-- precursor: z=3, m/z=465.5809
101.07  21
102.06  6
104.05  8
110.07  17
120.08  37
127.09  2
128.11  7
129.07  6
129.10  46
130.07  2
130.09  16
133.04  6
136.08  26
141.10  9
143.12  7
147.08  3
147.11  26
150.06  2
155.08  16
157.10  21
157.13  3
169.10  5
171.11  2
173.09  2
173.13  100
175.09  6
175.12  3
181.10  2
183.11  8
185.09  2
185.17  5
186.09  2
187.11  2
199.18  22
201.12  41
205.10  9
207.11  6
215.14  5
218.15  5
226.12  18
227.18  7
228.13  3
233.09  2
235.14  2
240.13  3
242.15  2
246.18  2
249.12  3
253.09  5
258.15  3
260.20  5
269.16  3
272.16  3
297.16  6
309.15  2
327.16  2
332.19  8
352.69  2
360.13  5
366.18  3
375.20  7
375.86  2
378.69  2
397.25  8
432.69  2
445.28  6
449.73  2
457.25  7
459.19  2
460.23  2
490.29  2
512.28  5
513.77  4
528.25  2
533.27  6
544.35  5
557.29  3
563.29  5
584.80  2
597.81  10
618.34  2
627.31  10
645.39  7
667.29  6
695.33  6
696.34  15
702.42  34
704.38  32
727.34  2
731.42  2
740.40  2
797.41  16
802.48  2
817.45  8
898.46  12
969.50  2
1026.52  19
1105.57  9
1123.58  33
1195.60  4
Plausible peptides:
- TVAPGATGLDDHLK - 99%
Chemical formula: C60H99N17O21; Precursor mass error: +0.5 ppm; Matched intensity: 47%; Bonds covered: 12 of 13; From protein: Coatomer subunit alpha (NEMVEDRAFT_v1g187173, A7S9A4); Protein positions: 171-184; Precursor neutral mass: 1393.721 Da; Residues the ladder does not order: T1-V2
What each peak is: {"147.11": "y1", "260.20": "y2", "397.25": "y3", "512.28": "y4", "627.31": "y5", "740.40": "y6", "797.41": "y7", "898.46": "y8", "449.73": "y8 2+", "969.50": "y9", "1026.52": "y10", "513.77": "y10 2+", "1123.58": "y11", "375.20": "y11 3+", "597.81": "y12 2+", "201.12": "b2", "272.16": "b3", "129.10": "y1-H2O", "130.09": "y1-NH3", "1105.57": "y11-H2O", "183.11": "b2-H2O", "173.13": "a2", "226.12": "internal APG", "297.16": "internal APGA", "327.16": "internal PGAT", "366.18": "internal DHL", "110.07": "immonium H"}

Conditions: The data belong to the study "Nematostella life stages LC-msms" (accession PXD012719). Taxon: Nematostella vectensis. Proteins were digested with trypsin. For these measurements the instrument was Q Exactive. Charge deconvolution was applied to those fragments whose charge was readable.